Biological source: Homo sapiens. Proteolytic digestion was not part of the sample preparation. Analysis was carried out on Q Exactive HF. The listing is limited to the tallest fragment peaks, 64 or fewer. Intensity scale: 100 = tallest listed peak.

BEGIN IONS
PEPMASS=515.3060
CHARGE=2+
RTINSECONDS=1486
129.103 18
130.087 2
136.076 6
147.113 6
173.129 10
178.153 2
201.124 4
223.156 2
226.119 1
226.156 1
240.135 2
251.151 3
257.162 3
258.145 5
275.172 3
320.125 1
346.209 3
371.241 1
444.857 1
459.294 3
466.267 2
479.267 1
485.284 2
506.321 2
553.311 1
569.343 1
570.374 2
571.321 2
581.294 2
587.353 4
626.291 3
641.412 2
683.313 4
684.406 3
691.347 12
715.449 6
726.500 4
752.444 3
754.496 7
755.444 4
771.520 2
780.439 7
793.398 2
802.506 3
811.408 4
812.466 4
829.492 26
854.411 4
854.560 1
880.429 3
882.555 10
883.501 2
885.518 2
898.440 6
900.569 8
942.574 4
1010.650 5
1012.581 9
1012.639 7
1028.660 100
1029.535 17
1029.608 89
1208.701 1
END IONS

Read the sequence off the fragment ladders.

The precursor ion at m/z 515.3060 carries charge 2+, so its neutral mass is 1028.597 Da.

y ions read from the C-terminal end; the starting point is water plus a proton (19.018):
y1 147.113: +128.095 = K
y2 275.172: +128.059 = Q
y3 346.209: +71.037 = A
y4 459.294: +113.085 = L/I
y5 587.353: +128.059 = Q
y6 715.449: +128.096 = K
y7 829.492: +114.043 = N
y8 942.574: +113.082 = L/I
Delta mass, final y ion to intact peptide (MH+): 87.03 = S

b ions read from the N-terminal end; the starting point is a proton (1.007):
b2 201.124: +200.117 = perhaps L/I + S, or T + V (order unknown)
b? 571.321: +370.197 = an open gap
b? 684.406: +113.085 = L/I
b? 755.444: +71.038 = A
b? 883.501: +128.057 = Q
Last b -> MH+ - H2O (whole peptide): 128.09 = K

The matching sequence is SLNKQIAQK, which has a calculated mass of 1028.598 Da. The masses do not tell L from I, so that choice is not read from the ladders.

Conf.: 99%
Matched peaks:
p	1029.608
y7	829.492
y1-H2O	129.103
a2	173.129
y6	715.449
y1	147.113
y2-NH3	258.145
b7	755.444
b2	201.124
y5	587.353
y8	942.574
y7-NH3	812.466
y4	459.294
b6	684.406
y3	346.209
y2-H2O	257.162
y2	275.172
b5	571.321
y1-NH3	130.087
b8	883.501
b5-H2O	553.311